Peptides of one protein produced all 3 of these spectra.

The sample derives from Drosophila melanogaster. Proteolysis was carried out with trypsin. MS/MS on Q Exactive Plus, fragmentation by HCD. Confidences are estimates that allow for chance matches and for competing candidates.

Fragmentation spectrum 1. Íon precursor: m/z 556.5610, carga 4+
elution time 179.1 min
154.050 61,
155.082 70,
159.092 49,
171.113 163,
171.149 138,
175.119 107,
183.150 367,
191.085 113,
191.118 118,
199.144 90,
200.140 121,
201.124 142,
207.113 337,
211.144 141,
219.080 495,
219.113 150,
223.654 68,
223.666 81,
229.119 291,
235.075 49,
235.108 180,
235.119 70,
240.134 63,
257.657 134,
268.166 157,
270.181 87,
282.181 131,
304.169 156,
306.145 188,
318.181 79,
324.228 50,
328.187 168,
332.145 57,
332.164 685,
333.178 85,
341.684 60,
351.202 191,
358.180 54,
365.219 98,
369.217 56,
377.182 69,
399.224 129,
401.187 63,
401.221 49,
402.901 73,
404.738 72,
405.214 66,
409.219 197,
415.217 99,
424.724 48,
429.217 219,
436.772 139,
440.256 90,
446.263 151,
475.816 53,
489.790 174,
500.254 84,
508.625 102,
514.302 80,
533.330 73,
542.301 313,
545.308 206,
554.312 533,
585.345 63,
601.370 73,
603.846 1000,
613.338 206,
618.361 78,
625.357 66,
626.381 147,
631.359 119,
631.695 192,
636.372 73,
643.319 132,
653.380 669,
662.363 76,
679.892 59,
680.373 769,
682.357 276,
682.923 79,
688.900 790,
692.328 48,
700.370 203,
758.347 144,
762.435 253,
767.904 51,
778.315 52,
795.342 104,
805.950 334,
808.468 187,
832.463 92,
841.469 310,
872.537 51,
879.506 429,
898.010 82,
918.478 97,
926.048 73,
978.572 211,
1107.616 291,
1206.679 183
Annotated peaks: 603.85 is y11++, 688.90 is y13++, 680.37 is y6, 332.16 is b3, 653.38 is y12++, 554.31 is y10++, 219.08 is b2, 879.51 is y8, 183.15 is internal-LP-CO, 207.11 is internal-SF-CO, 805.95 is y15++, 542.30 is b5, 841.47 is y16++, 229.12 is internal-VE, 1107.62 is y10, 682.36 is b7-H2O, 762.44 is y14++, 429.22 is b4, 978.57 is y9, 613.34 is b6, 545.31 is y10-H2O++, 700.37 is b7, 631.70 is y18+++ 13C, 306.15 is internal-ASF, 808.47 is y7, 1206.68 is y11, 235.11 is internal-SF, 489.79 is y9++, 328.19 is internal-VVE, 171.11 is internal-AV, 268.17 is b3-CH4SO, 304.17 is a3, 446.26 is y4, 219.11 is internal-FA, 201.12 is internal-VE-CO, 211.14 is internal-LP, 171.15 is internal-VV-CO, 282.18 is internal-ALP, 399.22 is internal-AVVE, 200.14 is internal-AK, 631.36 is y18+++, 191.12 is internal-FA-CO, 191.09 is a2, 508.63 is y14+++, 365.22 is b4-CH4SO, 918.48 is b9, 832.46 is y16-H2O++, 440.26 is y8++, 199.14 is internal-VV, 270.18 is internal-AVV, 333.18 is y3, 898.01 is y17++, 514.30 is a5, 318.18 is internal-FAV, 662.36 is y6-H2O, 636.37 is b7-CH4SO, 402.90 is y11+++, 404.74 is y7++, 155.08 is b2-CH4SO, 235.12 is internal-PH, 377.18 is internal-ASFA, 405.21 is internal-SFAV, 585.35 is a6, 679.89 is y13-H2O++, 324.23 is internal-LPI, 401.22 is a4
Peptide matches:
- M[Oxidation]ALPIASFAVVEVAKPHLGEK | 0.99

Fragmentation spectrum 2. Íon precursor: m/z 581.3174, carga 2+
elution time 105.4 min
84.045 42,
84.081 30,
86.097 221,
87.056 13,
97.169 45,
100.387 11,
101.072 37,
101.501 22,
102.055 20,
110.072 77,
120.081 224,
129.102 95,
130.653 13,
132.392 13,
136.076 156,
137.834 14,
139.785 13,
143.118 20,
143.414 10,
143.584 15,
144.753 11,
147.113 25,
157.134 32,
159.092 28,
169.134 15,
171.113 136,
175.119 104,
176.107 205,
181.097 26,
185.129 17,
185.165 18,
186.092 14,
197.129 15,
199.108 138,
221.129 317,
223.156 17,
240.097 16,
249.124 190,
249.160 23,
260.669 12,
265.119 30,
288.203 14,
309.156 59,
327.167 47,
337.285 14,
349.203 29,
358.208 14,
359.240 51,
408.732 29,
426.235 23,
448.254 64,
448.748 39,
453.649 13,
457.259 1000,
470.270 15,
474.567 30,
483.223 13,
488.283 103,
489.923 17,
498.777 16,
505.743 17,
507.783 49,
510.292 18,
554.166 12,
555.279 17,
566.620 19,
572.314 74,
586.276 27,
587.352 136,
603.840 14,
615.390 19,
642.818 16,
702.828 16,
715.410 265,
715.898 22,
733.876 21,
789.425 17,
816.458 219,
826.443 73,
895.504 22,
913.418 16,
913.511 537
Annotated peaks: 457.26 is y8++, 913.51 is y8, 221.13 is a2, 715.41 is y6, 120.08 is immonium F, 86.10 is immonium L/I, 816.46 is y7, 249.12 is b2, 199.11 is internal-TP, 171.11 is internal-TP-CO, 587.35 is y5, 175.12 is y1, 488.28 is y4, 572.31 is parent-H2O++, 448.25 is y8-H2O++, 309.16 is internal-PTQ-H2O, 359.24 is y3, 507.78 is y9++, 327.17 is internal-PTQ, 84.05 is immonium E-H2O, 448.75 is y8-NH3++, 101.07 is immonium Q, 157.13 is internal-AI-CO, 349.20 is y6-H2O++, 408.73 is y7++, 181.10 is internal-TP-H2O, 426.24 is internal-PTQV, 895.50 is y8-H2O, 102.06 is immonium E, 185.13 is internal-AI, 555.28 is internal-PTQVE, 498.78 is y9-H2O++, 470.27 is y4-H2O, 358.21 is y6++, 288.20 is y2
Peptide matches:
- FTPTQVEAIR | 0.99

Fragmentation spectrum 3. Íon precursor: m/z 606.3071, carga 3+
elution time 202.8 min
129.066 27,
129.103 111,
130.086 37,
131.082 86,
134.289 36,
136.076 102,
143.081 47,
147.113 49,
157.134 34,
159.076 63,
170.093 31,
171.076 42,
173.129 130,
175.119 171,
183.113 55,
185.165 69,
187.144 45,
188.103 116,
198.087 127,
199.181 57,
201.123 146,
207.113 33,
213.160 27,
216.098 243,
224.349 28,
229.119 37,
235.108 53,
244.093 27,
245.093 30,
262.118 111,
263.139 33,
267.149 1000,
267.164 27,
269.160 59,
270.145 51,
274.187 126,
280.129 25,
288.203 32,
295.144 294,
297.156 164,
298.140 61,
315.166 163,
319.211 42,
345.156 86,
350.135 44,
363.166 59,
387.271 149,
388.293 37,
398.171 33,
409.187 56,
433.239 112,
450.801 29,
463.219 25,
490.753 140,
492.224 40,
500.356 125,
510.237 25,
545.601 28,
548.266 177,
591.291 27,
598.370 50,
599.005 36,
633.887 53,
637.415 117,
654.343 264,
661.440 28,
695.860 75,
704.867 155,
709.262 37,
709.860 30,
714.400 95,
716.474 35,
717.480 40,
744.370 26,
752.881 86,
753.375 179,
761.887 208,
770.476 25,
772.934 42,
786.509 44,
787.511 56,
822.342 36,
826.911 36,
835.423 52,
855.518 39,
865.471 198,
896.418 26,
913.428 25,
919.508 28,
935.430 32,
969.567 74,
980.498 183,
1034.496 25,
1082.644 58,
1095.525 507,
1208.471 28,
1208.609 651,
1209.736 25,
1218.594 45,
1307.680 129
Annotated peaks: 267.15 is a2, 1208.61 is y9, 1095.53 is y8, 295.14 is b2, 654.34 is y10++, 216.10 is internal-NT, 761.89 is y12++, 865.47 is y6, 980.50 is y7, 753.38 is y12-NH3++, 548.27 is y8++, 175.12 is y1, 297.16 is internal-NTV-H2O, 315.17 is internal-NTV, 704.87 is y11++, 387.27 is y3, 201.12 is internal-TV, 490.75 is y7++, 173.13 is internal-TV-CO, 1307.68 is y10, 198.09 is internal-NT-H2O, 274.19 is y2, 500.36 is y4, 637.42 is y5, 188.10 is internal-NT-CO, 433.24 is y6++, 262.12 is internal-FN, 752.88 is y12-H2O++, 345.16 is internal-FNT-H2O, 695.86 is y11-H2O++, 185.17 is internal-VL-CO, 363.17 is internal-FNT, 409.19 is b3, 183.11 is internal-TV-H2O, 835.42 is y13++, 319.21 is y5++, 492.22 is b4-H2O, 229.12 is internal-LD, 826.91 is y13-NH3++, 213.16 is internal-VL, 591.29 is b5-H2O, 510.24 is b4
Peptide matches:
- FFNTVLDDC[Nethylmaleimide]HLIVR | 0.99

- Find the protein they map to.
  RNA helicase aquarius (salsa, Q7KSN8).

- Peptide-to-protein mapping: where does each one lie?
  FFNTVLDDCHLIVR (283-296), MALPIASFAVVEVAKPHLGEK (525-545), FTPTQVEAIR (815-824).

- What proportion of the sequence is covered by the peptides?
  covered=45; length=1486 residues; coverage=3%